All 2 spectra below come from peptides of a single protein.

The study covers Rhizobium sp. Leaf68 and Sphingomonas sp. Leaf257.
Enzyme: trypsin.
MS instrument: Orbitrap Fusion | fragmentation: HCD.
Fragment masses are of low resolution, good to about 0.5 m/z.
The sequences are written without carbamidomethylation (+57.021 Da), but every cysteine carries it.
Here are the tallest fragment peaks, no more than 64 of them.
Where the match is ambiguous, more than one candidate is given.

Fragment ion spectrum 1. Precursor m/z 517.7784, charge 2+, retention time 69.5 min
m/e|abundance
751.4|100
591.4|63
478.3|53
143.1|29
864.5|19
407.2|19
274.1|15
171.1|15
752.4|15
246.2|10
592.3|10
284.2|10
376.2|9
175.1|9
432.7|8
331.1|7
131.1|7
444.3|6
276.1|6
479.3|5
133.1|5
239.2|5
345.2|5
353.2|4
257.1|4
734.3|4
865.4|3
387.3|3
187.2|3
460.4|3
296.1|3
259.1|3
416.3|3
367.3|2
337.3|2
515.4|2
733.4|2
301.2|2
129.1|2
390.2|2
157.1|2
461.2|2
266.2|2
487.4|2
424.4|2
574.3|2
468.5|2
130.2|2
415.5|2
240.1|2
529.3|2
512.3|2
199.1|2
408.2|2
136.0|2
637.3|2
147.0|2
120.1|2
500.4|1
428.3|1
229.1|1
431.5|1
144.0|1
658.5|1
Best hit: GLICLAMTR
Certainty: 99%
Assigned peaks: 143.1 a2; 171.1 b2; 175.1 y1; 259.1 y2-NH3; 276.1 y2; 284.2 b3; 296.1 y5++; 376.2 y6++; 390.2 y3-NH3; 407.2 y3; 408.2 y3 iso1; 416.3 a4; 432.7 y7++; 444.3 b4; 460.4 y4-H2O; 478.3 y4; 479.3 y4 iso1; 591.4 y5; 592.3 y5 iso1; 733.4 y6-H2O; 734.3 y6-NH3; 751.4 y6; 752.4 y6 iso1; 864.5 y7; 865.4 y7 iso1

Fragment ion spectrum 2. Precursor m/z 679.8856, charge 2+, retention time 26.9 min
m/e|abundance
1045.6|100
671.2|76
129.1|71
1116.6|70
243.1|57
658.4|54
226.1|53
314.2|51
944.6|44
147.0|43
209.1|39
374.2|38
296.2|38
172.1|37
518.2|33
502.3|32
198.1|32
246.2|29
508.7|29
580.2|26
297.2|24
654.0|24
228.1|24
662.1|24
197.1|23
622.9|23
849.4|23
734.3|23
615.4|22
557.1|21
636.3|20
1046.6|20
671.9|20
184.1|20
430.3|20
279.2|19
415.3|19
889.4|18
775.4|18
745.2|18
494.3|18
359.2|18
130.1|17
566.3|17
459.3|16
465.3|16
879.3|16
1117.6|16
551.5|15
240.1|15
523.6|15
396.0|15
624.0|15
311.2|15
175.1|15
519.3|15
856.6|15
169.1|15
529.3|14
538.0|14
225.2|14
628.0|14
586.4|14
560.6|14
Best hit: NKATGTEQVALVK
Certainty: 99%
Assigned peaks: 129.1 y1-H2O; 147.0 y1; 225.2 b2-H2O; 226.1 b2-NH3; 228.1 y2-H2O; 243.1 b2; 246.2 y2; 296.2 b3-H2O; 314.2 b3; 359.2 y3; 415.3 b4; 430.3 y4; 465.3 b9++; 523.6 y10++; 529.3 y5; 622.9 y12++; 671.2 p-H2O++; 944.6 y9; 1045.6 y10; 1046.6 y10 iso1; 1116.6 y11; 1117.6 y11 iso1

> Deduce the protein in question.
3,4-dihydroxy-2-butanone 4-phosphate synthase (ribB, A0ABU5LRI3, Sphingomonas sanguinis).

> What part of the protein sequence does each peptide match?
GLICLAMTR (67-75), NKATGTEQVALVK (242-254).

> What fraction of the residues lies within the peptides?
The peptides include 22 of the 383 residues of the protein (6%).